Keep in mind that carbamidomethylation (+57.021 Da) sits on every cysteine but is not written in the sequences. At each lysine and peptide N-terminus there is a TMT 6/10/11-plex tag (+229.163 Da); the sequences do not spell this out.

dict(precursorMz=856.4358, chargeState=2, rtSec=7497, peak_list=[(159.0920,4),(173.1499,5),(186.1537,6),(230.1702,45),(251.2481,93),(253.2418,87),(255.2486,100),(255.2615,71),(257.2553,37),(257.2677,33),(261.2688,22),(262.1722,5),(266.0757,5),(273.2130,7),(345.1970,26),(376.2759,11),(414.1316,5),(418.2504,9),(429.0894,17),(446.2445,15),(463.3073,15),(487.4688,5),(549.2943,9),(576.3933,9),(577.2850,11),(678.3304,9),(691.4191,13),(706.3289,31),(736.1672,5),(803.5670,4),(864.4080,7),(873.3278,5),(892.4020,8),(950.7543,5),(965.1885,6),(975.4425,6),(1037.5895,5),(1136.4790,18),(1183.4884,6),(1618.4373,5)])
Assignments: Imm-W 159.0920; tag ion 230.1702; b1+ 345.1970; y1+ 376.2759; a2+ 418.2504; b2+ 446.2445; y2+ 463.3073; a3+ 549.2943; y3+ 576.3933; b3+ 577.2850; a4+ 678.3304; y4+ 691.4191; b4+ 706.3289; a5+ 864.4080; b5+ 892.4020; b7+ 1136.4790
Candidates:
- DTMEWEDLSK - 0.99
Theoretical neutral mass: 1710.8540 Da; Mass error: +1.8 ppm; Measured neutral mass: 1710.857 Da; Residues the ladder does not order: none

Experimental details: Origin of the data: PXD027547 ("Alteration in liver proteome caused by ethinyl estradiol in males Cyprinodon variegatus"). Sample source (organism): Cyprinodon variegatus. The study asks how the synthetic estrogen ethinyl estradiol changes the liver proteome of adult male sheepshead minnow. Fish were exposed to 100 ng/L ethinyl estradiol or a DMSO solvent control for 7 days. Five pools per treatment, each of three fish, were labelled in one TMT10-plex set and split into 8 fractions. Proteolysis was carried out with trypsin. Which instrument? LTQ Orbitrap Elite.